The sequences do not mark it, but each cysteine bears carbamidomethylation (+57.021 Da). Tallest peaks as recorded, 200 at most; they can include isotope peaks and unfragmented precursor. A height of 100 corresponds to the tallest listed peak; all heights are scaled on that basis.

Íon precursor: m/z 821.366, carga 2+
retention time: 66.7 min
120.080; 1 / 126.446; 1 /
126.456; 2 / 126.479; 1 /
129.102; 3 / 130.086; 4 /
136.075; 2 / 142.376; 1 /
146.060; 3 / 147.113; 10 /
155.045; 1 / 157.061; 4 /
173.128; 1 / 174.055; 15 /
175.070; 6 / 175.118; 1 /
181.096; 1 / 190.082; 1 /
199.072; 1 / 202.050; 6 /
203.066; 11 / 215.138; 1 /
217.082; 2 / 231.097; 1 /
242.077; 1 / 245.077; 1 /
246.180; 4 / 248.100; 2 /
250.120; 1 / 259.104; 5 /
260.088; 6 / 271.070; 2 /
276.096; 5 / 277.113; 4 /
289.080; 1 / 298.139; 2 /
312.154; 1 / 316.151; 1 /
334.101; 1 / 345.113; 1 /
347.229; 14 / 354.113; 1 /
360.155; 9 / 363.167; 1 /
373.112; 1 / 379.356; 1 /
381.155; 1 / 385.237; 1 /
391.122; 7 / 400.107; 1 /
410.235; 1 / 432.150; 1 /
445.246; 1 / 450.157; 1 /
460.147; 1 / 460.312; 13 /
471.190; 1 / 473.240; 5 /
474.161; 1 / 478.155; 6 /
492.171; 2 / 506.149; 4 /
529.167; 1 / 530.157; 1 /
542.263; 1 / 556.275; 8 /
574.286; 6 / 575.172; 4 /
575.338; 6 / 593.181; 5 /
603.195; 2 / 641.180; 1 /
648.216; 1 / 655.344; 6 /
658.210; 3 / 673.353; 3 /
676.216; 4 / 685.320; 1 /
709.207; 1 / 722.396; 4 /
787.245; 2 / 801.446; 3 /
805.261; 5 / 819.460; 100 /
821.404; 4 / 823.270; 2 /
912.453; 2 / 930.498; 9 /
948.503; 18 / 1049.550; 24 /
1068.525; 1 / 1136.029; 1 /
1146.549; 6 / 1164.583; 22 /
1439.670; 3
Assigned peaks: 819.460 = y7, 1049.550 = y9, 1164.583 = y10, 948.503 = y8, 347.229 = y3, 460.312 = y4, 203.066 = b2, 147.113 = y1, 360.155 = int(PFD), 930.498 = y8-H2O, 391.122 = int(DGW[Dioxidation]), 575.338 = y5, 478.155 = b4, 260.088 = b3, 574.286 = int(PFDLT), 175.070 = a2, 276.096 = int(GW[Dioxidation]), 593.181 = b5, 473.240 = int(PFDL), 805.261 = b7-H2O, 246.180 = y2, 506.149 = int(DGW[Dioxidation]D), 676.216 = b6-H2O, 130.086 = y1-NH3, 575.172 = b5-H2O, 673.353 = int(PFDLTV), 129.102 = y1-H2O, 1439.670 = y12, 801.446 = y7-H2O, 823.270 = b7, 492.171 = int(GW[Dioxidation]DT), 248.100 = int(GW[Dioxidation]-CO), 217.082 = int(DT), 460.147 = b4-H2O, 120.080 = immonium F, 334.101 = int(W[Dioxidation]D), 242.077 = b3-H2O, 215.138 = int(LT), 410.235 = y7^2, 199.072 = int(DT-H2O), 231.097 = int(TE)
Sequence: SDGW[Dioxidation]DTEPFDLTVK - probable, 90%
Elemental formula: C72H104N16O28 | Calculated monoisotopic mass: 1640.7206 Da | Protein match: Peptidase M20 dimerisation domain-containing protein (SMACR_06937, A0A8S8ZS56) | Location: 163-176 | Measured neutral mass: 1640.717 Da | Order not shown by the fragments: S1-D2, P8-F9

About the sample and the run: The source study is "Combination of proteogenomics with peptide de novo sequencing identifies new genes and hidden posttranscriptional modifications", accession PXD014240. The sample was obtained from Sordaria macrospora. Experimental condition: strain: R19027 (wild type); genotype: wild type; genome: PRJNA391581; material: mycelium; time: 7 days; medium: BMM liquid medium; method: trypsin digestion, pH 8. Enzyme used for proteolysis: trypsin.